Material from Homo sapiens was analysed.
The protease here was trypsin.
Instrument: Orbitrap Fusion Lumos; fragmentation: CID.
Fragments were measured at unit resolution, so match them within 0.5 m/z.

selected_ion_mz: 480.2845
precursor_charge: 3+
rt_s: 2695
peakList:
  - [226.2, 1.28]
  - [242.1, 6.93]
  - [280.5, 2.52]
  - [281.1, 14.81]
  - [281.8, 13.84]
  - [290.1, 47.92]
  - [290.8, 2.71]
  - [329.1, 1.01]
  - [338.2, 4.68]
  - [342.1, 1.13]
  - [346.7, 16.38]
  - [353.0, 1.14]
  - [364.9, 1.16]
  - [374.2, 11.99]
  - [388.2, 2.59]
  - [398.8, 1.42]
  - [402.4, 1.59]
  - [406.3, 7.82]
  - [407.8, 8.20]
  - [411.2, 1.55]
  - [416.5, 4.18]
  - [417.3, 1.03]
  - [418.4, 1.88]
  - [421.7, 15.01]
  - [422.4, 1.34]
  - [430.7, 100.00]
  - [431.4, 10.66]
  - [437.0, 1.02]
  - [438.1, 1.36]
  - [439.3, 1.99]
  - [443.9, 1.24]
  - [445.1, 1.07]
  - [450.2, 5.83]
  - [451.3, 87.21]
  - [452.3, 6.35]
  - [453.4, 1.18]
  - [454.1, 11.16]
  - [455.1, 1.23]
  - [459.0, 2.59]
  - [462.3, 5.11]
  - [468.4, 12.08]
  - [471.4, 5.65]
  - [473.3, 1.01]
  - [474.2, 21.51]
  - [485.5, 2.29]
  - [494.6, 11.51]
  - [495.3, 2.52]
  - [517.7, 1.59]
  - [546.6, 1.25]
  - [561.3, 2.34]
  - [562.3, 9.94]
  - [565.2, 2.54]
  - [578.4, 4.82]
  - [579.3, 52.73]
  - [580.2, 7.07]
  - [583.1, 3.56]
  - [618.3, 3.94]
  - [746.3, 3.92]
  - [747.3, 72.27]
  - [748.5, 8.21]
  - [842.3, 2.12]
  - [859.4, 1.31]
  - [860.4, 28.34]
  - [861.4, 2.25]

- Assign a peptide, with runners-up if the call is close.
  #1 [TMTpro]-TPDELQK[TMTpro] | 0.98

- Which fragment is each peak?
  - y1, 451.3
- y2, 579.3
- y2++, 290.1
- y3++, 346.7
- y5++, 468.4
- b1, 406.3
- b3, 618.3
- b4, 747.3
- b4++, 374.2
- b5, 860.4
- b5++, 430.7
- b6++, 494.6
- y2-H2O, 561.3
- y2-NH3, 562.3
- b5-H2O, 842.3
- b5-H2O++, 421.7
- p-H2O+++, 474.2
- y1 isotope, 452.3
- y2 isotope, 580.2
- b5 isotope, 861.4

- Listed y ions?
  y1, y2, y3 and y5.